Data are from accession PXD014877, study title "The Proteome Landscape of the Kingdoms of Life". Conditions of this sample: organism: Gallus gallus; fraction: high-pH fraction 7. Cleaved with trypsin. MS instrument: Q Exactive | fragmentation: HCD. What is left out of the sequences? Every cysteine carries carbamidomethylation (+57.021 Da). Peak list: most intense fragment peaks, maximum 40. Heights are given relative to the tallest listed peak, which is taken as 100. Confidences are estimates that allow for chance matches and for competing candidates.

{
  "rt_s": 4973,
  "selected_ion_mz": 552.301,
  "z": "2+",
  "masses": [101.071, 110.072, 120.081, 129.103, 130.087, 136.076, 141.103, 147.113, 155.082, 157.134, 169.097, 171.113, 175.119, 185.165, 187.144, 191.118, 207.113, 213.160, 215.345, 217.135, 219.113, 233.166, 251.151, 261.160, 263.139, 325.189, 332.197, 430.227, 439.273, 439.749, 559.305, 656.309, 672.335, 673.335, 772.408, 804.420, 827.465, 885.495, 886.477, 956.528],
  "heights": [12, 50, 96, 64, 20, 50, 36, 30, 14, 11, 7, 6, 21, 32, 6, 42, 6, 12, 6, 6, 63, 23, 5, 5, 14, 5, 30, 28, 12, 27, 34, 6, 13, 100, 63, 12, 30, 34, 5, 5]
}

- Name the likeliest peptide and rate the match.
  FALVNGNNVR
Posterior probability: 99%

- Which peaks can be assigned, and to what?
  y6 673.335
F immonium 120.081
b2 219.113
y7 772.408
a2 191.118
y8 885.495
int(LV-CO) 185.165
b3 332.197
y1 175.119
int(LV) 213.160
y6-NH3 656.309
y9 956.528

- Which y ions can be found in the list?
  y1, y6, y7, y8 and y9.

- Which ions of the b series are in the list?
  b2 and b3.